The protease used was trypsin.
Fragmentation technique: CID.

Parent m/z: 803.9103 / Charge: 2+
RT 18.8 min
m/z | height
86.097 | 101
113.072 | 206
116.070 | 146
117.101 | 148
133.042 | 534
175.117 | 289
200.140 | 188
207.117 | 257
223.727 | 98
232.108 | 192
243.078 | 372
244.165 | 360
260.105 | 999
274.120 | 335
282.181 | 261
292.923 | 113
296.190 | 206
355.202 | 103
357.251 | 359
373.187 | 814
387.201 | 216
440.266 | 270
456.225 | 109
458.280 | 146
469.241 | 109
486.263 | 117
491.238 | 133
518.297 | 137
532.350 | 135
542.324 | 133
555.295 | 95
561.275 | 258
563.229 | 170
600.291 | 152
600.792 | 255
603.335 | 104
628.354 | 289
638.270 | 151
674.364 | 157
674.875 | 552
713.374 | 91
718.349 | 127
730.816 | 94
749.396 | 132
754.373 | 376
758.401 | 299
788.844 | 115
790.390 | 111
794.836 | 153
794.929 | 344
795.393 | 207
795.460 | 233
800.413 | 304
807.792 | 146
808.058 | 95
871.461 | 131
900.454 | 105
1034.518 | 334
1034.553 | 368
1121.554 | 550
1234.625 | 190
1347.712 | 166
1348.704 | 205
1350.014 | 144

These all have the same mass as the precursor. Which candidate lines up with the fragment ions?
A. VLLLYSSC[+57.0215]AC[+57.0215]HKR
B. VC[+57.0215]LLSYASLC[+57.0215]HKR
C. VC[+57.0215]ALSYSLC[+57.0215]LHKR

Candidate B.

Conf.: confident
What each peak is:
  175.117 y1 +R
  440.266 y3 +HK
  600.291 y4 +C[+57.0215]
  713.374 y5 +L
  800.413 y6 +S
  871.461 y7 +A
  1034.518 y8 +Y
  1121.554 y9 +S
  561.275 y9^2
  1234.625 y10 +L
  1347.712 y11 +L
  674.364 y11^2
  754.373 y12^2 +C[+57.0215]
  260.105 b2 +VC[+57.0215]
  373.187 b3 +L
  486.263 b4 +L
  555.295 b5-18
  718.349 b6-18
  232.108 a2
  795.393 p-17^2
  387.201 int(C[+57.0215]LL)
  86.097 imm. L/I
  133.042 imm. C(cam)
  1348.704 y11+i